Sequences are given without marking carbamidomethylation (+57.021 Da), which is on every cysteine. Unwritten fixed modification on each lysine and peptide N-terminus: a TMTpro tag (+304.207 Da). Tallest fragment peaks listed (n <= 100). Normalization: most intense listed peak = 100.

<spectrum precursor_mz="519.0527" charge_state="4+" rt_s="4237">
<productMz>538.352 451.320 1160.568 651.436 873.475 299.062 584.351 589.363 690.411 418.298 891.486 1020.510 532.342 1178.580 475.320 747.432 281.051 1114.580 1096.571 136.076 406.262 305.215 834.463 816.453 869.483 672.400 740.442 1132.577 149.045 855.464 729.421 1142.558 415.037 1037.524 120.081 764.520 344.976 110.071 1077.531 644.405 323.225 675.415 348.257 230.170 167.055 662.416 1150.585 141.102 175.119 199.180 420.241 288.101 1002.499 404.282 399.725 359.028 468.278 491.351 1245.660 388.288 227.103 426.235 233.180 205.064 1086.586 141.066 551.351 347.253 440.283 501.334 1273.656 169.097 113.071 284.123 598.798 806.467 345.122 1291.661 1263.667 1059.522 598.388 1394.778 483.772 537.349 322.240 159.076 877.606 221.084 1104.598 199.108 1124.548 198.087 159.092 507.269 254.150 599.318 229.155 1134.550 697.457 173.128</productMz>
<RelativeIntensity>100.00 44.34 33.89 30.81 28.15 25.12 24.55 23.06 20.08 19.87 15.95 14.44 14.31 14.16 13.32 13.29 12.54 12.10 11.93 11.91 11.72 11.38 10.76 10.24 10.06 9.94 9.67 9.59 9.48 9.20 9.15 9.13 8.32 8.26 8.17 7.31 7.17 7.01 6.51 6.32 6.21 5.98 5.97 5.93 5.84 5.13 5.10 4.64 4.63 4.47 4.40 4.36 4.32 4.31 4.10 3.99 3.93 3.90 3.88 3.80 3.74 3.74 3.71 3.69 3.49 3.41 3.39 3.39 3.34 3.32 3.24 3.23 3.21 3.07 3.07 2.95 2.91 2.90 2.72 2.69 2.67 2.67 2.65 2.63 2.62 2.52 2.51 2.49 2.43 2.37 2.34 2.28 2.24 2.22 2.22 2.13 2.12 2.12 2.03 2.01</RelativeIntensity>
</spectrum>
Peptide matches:
1) LGGGTGSGM[Oxidation]GTLLISK, probability 99%
Mods: oxidation on M9 | Share of listed intensity explained: 51% | Termini: one end was not made by the enzyme
Annotated peaks: 451.320 (y1) | 538.352 (y2) | 651.436 (y3) | 764.520 (y4) | 877.606 (y5) | 418.298 (b1) | 475.320 (b2) | 532.342 (b3) | 589.363 (b4) | 690.411 (b5) | 747.432 (b6) | 834.463 (b7) | 891.486 (b8) | 672.400 (b5-H2O) | 729.421 (b6-H2O) | 816.453 (b7-H2O) | 873.475 (b8-H2O) | 1020.510 (b9-H2O) | 1077.531 (b10-H2O) | 1178.580 (b11-H2O) | 1291.661 (b12-H2O) | 662.416 (a5) | 806.467 (a7) | 141.066 (int GT-H2O) | 159.076 (int GT) | 205.064 (int GM[Oxidation]) | 305.215 (tag ion)

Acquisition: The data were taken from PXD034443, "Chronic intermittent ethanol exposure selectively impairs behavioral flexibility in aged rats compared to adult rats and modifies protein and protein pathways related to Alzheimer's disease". The specimen is from Rattus norvegicus. Recorded for this sample: material: hippocampus; time: aged (70 weeks old at start); tmt mix: ethanol gavage and water gavage rats; fraction: 15. Enzyme used for proteolysis: trypsin. The peptides were measured on Q Exactive HF.